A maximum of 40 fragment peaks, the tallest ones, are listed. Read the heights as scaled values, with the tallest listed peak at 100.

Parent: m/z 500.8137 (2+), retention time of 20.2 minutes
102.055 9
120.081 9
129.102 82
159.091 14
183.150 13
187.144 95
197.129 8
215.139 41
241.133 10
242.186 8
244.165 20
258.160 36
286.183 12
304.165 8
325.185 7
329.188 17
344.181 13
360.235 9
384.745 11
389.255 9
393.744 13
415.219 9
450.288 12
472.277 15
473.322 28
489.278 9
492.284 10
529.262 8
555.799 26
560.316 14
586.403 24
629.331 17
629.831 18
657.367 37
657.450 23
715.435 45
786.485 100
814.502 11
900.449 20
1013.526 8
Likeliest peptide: TLEALGLRK [99%]
Elemental formula: C44H81N13O13
Explained intensity: 51%
Bonds covered: 5 of 8
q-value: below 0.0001
From protein: Large ribosomal subunit protein uL30 (rpmD, F0RF10)
Location: 22-30
Precursor neutral mass: 999.613 Da
Order taken from the database: G6-K9
Fragment assignments: 473.322 y4; 586.403 y5; 786.485 y7; 393.744 y7 2+; 450.288 y8 2+; 215.139 b2; 344.181 b3; 415.219 b4; 129.102 y1-H2O; 384.745 y7-H2O 2+; 197.129 b2-H2O; 187.144 a2; 102.055 immonium E
Apparently also in the isolation window: IKFPINEPAEGRK (3+), giving 242.186 b2; 360.235 y3; 389.255 b3; 489.278 y4; 560.316 y5; 657.367 y6; 900.449 y8

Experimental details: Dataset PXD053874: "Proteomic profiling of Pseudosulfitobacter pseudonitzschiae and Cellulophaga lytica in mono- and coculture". Species listed for the study: Cellulophaga lytica and Pseudosulfitobacter pseudonitzschiae. Conditions of this sample: material: cells from agar colonies; medium: RMAR agar (1.2% agar). The enzyme used for digestion was trypsin. The spectra come from Orbitrap Exploris 480, and fragmentation was by HCD.